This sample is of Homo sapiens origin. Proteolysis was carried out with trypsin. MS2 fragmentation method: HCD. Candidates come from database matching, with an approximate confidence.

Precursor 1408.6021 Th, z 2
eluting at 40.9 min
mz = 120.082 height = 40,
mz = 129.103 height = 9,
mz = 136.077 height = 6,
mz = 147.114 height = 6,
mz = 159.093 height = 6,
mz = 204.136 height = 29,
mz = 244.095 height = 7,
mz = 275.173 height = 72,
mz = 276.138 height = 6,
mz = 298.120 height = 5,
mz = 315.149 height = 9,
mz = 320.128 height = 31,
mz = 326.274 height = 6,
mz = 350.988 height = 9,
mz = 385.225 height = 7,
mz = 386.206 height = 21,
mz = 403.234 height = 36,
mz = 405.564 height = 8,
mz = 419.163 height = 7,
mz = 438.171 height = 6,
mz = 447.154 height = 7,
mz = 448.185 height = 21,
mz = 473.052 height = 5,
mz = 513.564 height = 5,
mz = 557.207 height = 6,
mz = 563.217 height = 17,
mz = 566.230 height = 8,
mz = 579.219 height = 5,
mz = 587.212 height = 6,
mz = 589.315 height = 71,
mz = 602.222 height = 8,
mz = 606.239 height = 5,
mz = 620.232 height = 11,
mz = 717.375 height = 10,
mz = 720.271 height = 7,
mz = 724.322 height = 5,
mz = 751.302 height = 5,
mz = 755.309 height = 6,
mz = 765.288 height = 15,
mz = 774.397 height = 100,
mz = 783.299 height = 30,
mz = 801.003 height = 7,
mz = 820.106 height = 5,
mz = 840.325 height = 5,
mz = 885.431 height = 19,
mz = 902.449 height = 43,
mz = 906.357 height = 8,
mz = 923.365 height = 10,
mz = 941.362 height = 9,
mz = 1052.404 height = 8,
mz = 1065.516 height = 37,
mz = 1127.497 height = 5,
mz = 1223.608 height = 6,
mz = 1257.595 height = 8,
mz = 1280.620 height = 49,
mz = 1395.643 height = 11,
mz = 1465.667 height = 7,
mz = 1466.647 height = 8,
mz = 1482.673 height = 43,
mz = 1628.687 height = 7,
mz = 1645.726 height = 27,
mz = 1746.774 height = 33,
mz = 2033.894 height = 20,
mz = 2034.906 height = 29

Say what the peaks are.
120.082 → immonium F
129.103 → y1-18
136.077 → immonium Y
147.114 → y1
159.093 → immonium W
204.136 → y2
244.095 → internal QD
275.173 → y3
276.138 → internal FQ
315.149 → internal QW
320.128 → b3
385.225 → y4-18
386.206 → y4-17
403.234 → y4
448.185 → b4
563.217 → b5
589.315 → y5
602.222 → b6-18
620.232 → b6
717.375 → y6
755.309 → a7
765.288 → b7-18
774.397 → y7
783.299 → b7
840.325 → b8
885.431 → y8-17
902.449 → y8
923.365 → b9-18
941.362 → b9
1052.404 → b10-18
1065.516 → y9
1127.497 → y21(2+)
1223.608 → y11
1280.620 → y12
1395.643 → y13
1465.667 → y14-17
1482.673 → y14
1628.687 → y15-17
1645.726 → y15
1746.774 → y16
2033.894 → y19
2034.906 → y19 isotope

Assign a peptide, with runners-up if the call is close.
  DGFQDGYGTETYSDGGTYQGQWQAGK - 99%

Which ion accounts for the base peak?
The peak at m/z 774.397 is the ion y7, which here means the last 7 residues (GQWQAGK), charge 1+.

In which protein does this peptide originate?
Junctophilin-4 (JPH4, Q96JJ6), residues 112 to 137.

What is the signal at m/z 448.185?
m/z 448.185: b4, the first 4 residues (DGFQ), charge 1+.